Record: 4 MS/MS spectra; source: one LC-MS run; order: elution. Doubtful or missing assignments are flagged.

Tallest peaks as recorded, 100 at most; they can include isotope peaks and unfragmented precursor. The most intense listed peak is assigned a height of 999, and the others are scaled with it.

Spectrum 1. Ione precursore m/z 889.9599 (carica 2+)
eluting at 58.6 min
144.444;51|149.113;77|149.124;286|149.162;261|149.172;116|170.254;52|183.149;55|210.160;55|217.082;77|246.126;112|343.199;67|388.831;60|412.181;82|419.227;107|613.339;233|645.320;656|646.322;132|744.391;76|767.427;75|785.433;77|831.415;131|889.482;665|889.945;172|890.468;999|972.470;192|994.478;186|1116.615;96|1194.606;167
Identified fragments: b2-H2O 210.160, b3 343.199, internal-PEGQ 412.181, y4 419.227, y6 645.320, y6 isotope 646.322, y7 744.391, b7-H2O 767.427, b7 785.433, y8 831.415, y9 994.478, b10-H2O 1116.615, y11 1194.606
Putative IDs: {"KVDELSLYSVPEGQSK": "high, 90%"}
PTMs: none
Share of listed intensity explained: 36%
Protein match: MICOS complex subunit MIC26 (APOO, Q9BUR5)

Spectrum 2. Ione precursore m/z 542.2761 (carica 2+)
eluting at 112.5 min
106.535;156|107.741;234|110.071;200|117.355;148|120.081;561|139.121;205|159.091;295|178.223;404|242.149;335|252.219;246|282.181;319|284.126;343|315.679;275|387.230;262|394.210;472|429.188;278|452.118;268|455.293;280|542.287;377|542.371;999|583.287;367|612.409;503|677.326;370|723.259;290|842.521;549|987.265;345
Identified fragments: W immonium 159.091, b3 284.126, y4 387.230, b5 583.287
Putative IDs: {"ADPLWGGPSLA": "moderate, 65%"}

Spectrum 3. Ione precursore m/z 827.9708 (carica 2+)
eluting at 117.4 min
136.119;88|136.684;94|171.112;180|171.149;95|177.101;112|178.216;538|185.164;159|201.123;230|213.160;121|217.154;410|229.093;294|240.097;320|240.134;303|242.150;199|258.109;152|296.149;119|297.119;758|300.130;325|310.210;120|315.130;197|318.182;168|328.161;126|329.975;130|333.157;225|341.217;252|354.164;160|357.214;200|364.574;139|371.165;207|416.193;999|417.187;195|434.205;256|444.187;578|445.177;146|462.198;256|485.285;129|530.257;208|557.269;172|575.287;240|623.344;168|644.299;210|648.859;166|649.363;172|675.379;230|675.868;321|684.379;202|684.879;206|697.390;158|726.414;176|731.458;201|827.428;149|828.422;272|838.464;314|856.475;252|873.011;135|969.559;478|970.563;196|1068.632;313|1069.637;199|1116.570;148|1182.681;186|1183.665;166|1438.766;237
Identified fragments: y2 217.154, b2-H2O 240.134, internal-AAV 242.150, internal-NNA 300.130, internal-VNN 328.161, y4-H2O 341.217, b3 357.214, internal-NNAA 371.165, b9++ 485.285, b12++ 648.859, b12++ isotope 649.363, b13-H2O++ 675.379, b13-NH3++ 675.868, b13++ 684.379, b13++ isotope 684.879, b8-H2O 838.464, b8 856.475, b9 969.559, b9 isotope 970.563, b10 1068.632, b10 isotope 1069.637, b11 1182.681
Putative IDs: {"EKVGDITILVNNAAVV": "very high, 99%"}
PTMs: none
Share of listed intensity explained: 36%
Protein match: Short-chain dehydrogenase/reductase 3 (DHRS3, O75911)

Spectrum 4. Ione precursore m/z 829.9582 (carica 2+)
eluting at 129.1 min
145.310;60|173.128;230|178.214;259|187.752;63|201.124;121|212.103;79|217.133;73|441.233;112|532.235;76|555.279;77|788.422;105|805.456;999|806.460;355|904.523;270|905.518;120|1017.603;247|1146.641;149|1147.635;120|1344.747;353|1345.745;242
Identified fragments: a2 173.128, b2 201.124, internal-NP 212.103, internal-PTEL 441.233, y7-NH3 788.422, y7 805.456, y7 isotope 806.460, y8 904.523, y8 isotope 905.518, y9 1017.603, y10 1146.641, y10 isotope 1147.635, y12 1344.747, y12 isotope 1345.745
Putative IDs: {"SINPTELVPYGLSLR": "high, 90%"}
PTMs: none
Share of listed intensity explained: 85%
Protein match: Integrin beta-4 (ITGB4, P16144)

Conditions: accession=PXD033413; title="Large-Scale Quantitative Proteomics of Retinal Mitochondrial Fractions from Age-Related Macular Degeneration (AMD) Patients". Species of origin: Homo sapiens. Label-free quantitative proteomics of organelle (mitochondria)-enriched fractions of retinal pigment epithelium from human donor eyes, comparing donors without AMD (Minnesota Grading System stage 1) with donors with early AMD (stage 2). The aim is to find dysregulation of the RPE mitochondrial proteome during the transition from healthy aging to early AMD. The sample: material: retinal pigment epithelium, organelle-enriched fraction; clinical group: early AMD (Minnesota Grading System stage 2). Enzymatic digestion was performed using trypsin. The mass spectrometer was Orbitrap Fusion Lumos.